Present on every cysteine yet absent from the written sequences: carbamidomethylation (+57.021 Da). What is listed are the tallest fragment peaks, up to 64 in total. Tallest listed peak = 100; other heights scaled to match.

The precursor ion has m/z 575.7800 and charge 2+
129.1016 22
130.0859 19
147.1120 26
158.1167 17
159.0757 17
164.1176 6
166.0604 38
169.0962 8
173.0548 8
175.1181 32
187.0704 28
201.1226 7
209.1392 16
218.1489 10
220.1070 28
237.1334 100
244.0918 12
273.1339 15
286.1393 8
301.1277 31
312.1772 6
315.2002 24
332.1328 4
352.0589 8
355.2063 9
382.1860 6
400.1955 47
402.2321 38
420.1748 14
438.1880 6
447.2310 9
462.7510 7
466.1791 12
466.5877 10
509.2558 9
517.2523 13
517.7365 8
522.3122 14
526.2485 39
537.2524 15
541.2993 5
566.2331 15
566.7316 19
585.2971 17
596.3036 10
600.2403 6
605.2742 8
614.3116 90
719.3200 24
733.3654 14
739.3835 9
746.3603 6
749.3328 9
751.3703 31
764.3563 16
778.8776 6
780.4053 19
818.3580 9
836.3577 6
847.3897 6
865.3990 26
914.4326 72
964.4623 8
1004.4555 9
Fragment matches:
129.1016	y1-H2O
130.0859	y1-NH3
147.1120	y1
169.0962	int PA
201.1226	y2-NH3
209.1392	a2
218.1489	y2
237.1334	b2
273.1339	int HY-CO
301.1277	int HY
315.2002	y3
382.1860	b3-H2O
400.1955	b3
402.2321	y4
438.1880	int HYH
509.2558	a4
517.7365	y9-NH3^2
526.2485	y9^2
537.2524	b4
596.3036	y6-H2O
614.3116	y6
733.3654	y7-H2O
749.3328	b6
751.3703	y7
818.3580	b7-H2O
836.3577	b7
914.4326	y8
1004.4555	b9
Sequences that fit: {"VHYHPDSPAK": "high"}
Formula: C52H75N15O15 | Calculated monoisotopic mass: 1149.5567 Da | Precursor error: -9.8 ppm | Backbone bonds with an ion: 8 of 9 | Organism: Homo sapiens | Measured neutral mass: 1149.545 Da | Order taken from the database: P5-D6

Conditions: Derived from Homo sapiens. The digest was prepared with trypsin. Fragmentation was done with HCD.